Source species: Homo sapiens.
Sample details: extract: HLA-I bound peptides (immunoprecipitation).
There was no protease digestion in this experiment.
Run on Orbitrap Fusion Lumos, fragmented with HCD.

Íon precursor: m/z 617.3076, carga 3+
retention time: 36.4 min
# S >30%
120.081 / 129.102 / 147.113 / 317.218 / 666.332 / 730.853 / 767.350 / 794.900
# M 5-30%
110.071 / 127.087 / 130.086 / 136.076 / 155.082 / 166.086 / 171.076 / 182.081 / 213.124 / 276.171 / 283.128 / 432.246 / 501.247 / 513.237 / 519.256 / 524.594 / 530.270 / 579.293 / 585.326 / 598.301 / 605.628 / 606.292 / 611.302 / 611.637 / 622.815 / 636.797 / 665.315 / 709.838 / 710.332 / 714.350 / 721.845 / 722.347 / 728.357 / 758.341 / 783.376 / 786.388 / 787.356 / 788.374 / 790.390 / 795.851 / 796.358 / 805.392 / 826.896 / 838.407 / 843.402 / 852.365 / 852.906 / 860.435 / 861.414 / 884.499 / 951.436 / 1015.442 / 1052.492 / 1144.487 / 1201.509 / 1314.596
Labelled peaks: imm. F at 120.081 | y1-H2O at 129.102 | y1-NH3 at 130.086 | y1 at 147.113 | int(FK) at 276.171 | y3 at 317.218 | y4 at 432.246 | b5-H2O at 501.247 | b5 at 519.256 | y15+++ at 530.270 | y16+++ at 579.293 | y17+++ at 598.301 | b6 at 606.292 | parent-H2O+++ at 611.302 | parent-NH3+++ at 611.637 | y12++ at 622.815 | b13-NH3++ at 636.797 | y13++ at 666.332 | b14++ at 709.838 | y14-H2O++ at 721.845 | y14-H2O++ iso1 at 722.347 | y14++ at 730.853 | b15-H2O++ at 758.341 | b15++ at 767.350 | y15-NH3++ at 786.388 | y15++ at 794.900 | y8-NH3 at 843.402 | y8 at 860.435
Match: GGFKESGNGRELGEDGLK [99%]
PTMs: none
Theoretical neutral mass: 1848.8966 Da
Precursor mass error: +2.4 ppm
Share of listed intensity explained: 65%
Bonds covered: 10 of 17
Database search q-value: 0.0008
Taxon: Homo sapiens